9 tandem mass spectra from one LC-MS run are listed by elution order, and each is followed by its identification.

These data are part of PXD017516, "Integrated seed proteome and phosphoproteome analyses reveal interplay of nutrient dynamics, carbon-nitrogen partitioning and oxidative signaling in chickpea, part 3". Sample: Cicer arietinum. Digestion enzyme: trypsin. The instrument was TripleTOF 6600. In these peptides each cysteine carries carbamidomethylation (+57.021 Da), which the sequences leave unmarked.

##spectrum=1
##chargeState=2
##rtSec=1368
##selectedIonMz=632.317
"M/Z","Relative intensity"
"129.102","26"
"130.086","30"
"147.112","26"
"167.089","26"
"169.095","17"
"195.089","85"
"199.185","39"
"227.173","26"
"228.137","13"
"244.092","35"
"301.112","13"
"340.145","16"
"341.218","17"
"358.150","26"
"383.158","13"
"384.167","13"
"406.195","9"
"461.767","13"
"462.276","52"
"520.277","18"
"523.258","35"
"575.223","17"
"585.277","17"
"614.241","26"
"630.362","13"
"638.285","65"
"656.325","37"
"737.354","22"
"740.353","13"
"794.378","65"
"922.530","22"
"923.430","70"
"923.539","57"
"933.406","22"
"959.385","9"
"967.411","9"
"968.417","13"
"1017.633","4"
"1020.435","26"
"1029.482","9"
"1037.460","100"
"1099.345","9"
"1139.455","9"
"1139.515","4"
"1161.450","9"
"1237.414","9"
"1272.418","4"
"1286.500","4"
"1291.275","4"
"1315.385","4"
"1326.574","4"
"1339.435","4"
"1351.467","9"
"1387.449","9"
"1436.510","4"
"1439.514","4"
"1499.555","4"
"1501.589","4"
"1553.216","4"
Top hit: LLNEGVDANYR
Estimated confidence: 0.99
Species: Cicer arietinum | Measured neutral mass: 1262.619 Da
Interpreted peaks: 227.17 is b2, 301.11 is internal-NEG, 341.22 is b3, 523.26 is y4, 638.29 is y5, 737.35 is y6, 794.38 is y7, 923.43 is y8, 1020.44 is y9-17, 1037.46 is y9

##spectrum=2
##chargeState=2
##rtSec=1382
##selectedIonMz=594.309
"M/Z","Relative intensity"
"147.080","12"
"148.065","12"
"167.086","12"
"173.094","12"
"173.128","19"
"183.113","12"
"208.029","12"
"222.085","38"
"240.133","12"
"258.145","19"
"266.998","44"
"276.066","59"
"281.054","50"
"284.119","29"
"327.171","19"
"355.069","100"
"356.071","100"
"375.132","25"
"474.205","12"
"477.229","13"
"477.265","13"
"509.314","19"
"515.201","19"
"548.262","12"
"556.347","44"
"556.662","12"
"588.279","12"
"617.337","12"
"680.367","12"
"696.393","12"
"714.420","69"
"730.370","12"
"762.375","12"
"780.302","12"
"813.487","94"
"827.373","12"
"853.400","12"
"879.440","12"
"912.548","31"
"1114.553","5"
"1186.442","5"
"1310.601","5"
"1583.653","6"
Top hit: DCVVSAPALQK
Estimated confidence: 0.90
Species: Cicer arietinum | Measured neutral mass: 1186.603 Da
Interpreted peaks: 258.15 is y2-17, 276.07 is b2, 375.13 is b3, 474.21 is b4, 556.35 is y5, 696.39 is y7-18, 714.42 is y7, 813.49 is y8, 912.55 is y9

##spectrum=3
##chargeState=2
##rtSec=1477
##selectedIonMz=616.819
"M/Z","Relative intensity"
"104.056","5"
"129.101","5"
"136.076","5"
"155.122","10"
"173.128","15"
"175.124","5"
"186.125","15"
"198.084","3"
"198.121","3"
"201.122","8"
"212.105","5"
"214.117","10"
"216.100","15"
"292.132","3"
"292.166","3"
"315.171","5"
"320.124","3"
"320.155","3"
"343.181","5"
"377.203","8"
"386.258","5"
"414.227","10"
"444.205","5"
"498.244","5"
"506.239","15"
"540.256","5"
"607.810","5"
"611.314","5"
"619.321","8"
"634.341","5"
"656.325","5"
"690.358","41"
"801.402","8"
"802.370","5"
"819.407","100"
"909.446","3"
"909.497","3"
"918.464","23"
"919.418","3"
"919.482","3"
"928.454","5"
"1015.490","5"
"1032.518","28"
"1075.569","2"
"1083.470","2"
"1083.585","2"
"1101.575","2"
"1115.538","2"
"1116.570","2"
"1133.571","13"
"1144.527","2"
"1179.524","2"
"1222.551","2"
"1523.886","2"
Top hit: VTNVEAIEMAR
Estimated confidence: 0.99
Species: Cicer arietinum | Measured neutral mass: 1231.623 Da
Interpreted peaks: 104.06 is M immonium, 173.13 is a2, 186.13 is internal-NV-28, 201.12 is b2, 214.12 is internal-NV, 216.10 is internal-TN, 315.17 is b3, 377.20 is y3, 414.23 is b4, 444.21 is internal-TNVE, 506.24 is y4, 607.81 is p-18^2, 619.32 is y5, 690.36 is y6, 801.40 is y7-18, 802.37 is y7-17, 819.41 is y7, 918.46 is y8, 1015.49 is y9-17, 1032.52 is y9, 1115.54 is y10-18, 1133.57 is y10

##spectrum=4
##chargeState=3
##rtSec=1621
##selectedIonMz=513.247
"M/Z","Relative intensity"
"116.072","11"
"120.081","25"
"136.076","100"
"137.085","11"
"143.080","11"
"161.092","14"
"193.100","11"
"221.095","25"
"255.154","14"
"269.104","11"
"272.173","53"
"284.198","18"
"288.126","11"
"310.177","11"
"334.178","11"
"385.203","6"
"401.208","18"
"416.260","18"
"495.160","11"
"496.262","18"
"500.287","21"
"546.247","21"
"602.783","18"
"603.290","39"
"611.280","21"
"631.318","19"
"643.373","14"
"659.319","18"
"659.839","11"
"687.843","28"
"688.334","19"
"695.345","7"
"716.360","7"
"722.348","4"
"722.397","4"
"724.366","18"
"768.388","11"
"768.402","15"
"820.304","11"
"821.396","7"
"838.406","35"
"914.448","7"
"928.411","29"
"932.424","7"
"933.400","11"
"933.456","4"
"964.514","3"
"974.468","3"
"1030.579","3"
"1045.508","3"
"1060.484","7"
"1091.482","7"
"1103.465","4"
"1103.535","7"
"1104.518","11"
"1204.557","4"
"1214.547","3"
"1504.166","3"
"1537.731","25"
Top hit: YGILYCHMVEPR
Estimated confidence: 0.99
Species: Cicer arietinum | Measured neutral mass: 1536.719 Da
Interpreted peaks: 136.08 is Y immonium, 193.10 is a2, 221.10 is b2, 272.17 is y2, 284.20 is internal-GIL, 334.18 is b3, 401.21 is y3, 500.29 is y4, 546.25 is y8^2, 602.78 is y9^2, 631.32 is y5, 659.32 is y10^2, 687.84 is y11^2, 768.39 is y6, 928.41 is y7, 1091.48 is y8, 1204.56 is y9, 1537.73 is p

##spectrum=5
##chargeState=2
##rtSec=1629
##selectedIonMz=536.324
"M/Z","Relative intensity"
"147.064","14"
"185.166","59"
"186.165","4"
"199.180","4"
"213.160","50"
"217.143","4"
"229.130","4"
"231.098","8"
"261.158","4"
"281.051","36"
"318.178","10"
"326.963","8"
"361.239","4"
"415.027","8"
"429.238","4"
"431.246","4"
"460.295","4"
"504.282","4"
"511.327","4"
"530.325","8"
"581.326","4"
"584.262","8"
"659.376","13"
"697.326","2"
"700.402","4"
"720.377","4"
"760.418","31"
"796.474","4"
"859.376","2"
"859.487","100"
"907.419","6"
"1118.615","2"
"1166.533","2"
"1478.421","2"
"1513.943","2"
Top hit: VIVTEVLGGGK
Estimated confidence: 0.99
Species: Cicer arietinum | Measured neutral mass: 1070.633 Da
Interpreted peaks: 185.17 is a2, 213.16 is b2, 231.10 is internal-TE, 261.16 is y3, 318.18 is y4, 530.33 is y6, 659.38 is y7, 760.42 is y8, 859.49 is y9

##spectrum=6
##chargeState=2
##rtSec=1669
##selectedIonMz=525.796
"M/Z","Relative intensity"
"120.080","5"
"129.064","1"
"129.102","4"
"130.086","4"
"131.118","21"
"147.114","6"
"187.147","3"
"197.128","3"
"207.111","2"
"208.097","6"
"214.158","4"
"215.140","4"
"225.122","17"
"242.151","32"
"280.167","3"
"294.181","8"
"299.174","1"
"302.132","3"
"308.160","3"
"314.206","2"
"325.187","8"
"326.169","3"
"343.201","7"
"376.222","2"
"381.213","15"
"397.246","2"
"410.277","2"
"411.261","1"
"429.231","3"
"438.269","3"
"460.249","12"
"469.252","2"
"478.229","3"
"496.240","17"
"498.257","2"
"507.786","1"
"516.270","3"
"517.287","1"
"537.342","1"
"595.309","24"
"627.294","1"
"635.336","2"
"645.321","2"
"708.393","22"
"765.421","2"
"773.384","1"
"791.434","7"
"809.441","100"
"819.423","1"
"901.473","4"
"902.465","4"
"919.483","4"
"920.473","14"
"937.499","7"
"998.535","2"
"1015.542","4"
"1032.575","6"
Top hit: LQTIVDSFK
Estimated confidence: 0.99
Species: Cicer arietinum | Measured neutral mass: 1049.577 Da
Interpreted peaks: 120.08 is F immonium, 129.10 is y1-18, 130.09 is y1-17, 147.11 is y1, 197.13 is internal-TI-18, 214.16 is a2, 215.14 is internal-TI, 225.12 is b2-17, 242.15 is b2, 294.18 is y2, 302.13 is internal-VDS, 314.21 is internal-TIV, 325.19 is b3-18, 326.17 is b3-17, 343.20 is b3, 381.21 is y3, 429.23 is internal-TIVD, 438.27 is b4-18, 460.25 is y8-18^2, 469.25 is y8^2, 478.23 is y4-18, 496.24 is y4, 517.29 is p-17^2, 537.34 is b5-18, 595.31 is y5, 708.39 is y6, 791.43 is y7-18, 809.44 is y7, 919.48 is y8-18, 920.47 is y8-17, 937.50 is y8

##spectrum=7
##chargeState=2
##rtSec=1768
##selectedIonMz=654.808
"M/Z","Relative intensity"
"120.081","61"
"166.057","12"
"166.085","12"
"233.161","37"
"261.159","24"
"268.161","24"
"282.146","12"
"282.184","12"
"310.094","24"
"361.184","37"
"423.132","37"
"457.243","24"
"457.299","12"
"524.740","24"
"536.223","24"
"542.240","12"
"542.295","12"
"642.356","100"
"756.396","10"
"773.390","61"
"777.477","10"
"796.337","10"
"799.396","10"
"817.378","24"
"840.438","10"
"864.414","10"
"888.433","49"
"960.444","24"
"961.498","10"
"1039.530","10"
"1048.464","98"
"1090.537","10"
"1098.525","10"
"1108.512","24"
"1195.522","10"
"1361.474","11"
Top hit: IFCDMPALADR
Estimated confidence: 0.99
Species: Cicer arietinum | Measured neutral mass: 1307.601 Da
Interpreted peaks: 120.08 is F immonium, 233.16 is a2, 261.16 is b2, 282.18 is internal-PAL, 361.18 is y3, 423.13 is internal-FCD, 457.24 is y4-17, 524.74 is y9^2, 536.22 is b4, 642.36 is y6, 773.39 is y7, 888.43 is y8, 1048.46 is y9, 1195.52 is y10

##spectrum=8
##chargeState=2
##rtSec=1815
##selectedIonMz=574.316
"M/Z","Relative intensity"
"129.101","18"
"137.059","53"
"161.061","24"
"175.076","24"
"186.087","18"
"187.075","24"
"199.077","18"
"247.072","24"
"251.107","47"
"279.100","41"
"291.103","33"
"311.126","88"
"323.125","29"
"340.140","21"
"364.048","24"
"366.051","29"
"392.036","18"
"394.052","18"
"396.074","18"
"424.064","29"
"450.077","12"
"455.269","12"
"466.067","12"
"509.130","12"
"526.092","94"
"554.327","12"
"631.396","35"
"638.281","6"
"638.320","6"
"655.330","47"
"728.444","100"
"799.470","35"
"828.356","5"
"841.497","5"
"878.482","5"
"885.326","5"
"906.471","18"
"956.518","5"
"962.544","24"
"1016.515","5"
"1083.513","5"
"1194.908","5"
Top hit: ANYAPPFLVR
Estimated confidence: 0.90
Species: Cicer arietinum | Measured neutral mass: 1146.617 Da
Interpreted peaks: 186.09 is b2, 631.40 is y5, 728.44 is y6, 962.54 is y8

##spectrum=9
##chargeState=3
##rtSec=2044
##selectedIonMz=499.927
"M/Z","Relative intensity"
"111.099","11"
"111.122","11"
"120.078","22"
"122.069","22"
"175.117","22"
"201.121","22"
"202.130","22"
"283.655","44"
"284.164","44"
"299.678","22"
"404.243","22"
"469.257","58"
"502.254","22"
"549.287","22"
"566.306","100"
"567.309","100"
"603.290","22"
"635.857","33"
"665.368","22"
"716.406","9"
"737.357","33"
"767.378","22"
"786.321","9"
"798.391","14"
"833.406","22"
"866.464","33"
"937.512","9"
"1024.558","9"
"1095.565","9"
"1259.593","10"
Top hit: SATELTETVPFFR
Estimated confidence: 0.90
Species: Cicer arietinum | Measured neutral mass: 1496.759 Da
Interpreted peaks: 120.08 is F immonium, 175.12 is y1, 283.66 is y4^2, 469.26 is y3, 502.25 is b5, 549.29 is y4-17, 566.31 is y4, 603.29 is b6, 665.37 is y5